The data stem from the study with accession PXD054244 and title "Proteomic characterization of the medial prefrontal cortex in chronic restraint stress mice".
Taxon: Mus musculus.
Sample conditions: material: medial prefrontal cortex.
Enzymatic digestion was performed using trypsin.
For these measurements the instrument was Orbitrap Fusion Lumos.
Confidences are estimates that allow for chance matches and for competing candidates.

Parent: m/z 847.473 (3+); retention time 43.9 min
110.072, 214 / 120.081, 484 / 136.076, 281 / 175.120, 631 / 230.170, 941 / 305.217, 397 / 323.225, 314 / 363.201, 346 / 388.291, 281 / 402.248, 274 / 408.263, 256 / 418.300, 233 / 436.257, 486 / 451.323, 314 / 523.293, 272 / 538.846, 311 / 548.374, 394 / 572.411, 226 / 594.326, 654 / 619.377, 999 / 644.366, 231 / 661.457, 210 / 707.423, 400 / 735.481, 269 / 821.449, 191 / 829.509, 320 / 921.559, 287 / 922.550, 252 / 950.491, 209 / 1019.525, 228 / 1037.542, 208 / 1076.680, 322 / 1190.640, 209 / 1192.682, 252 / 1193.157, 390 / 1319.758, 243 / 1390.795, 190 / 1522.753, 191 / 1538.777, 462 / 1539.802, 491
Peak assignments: y1 (175.120), y3 (402.248), y5 (644.366), y6 (1076.680), y6 2+ (538.846), y8 (1319.758), y9 (1390.795), b1 (436.257), b2 (523.293), b3 (594.326), b5 (821.449), b6 (950.491), b7 (1037.542), b7-H2O (1019.525), a1 (408.263), tag ion (305.217)
Candidate: [TMTpro]-MSALNESLAQDK[TMTpro]LELNR, very strong, 99%
Modified residues: a TMTpro tag on the N-terminus and a TMTpro tag on K12
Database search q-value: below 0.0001
Measured neutral mass: 2539.397 Da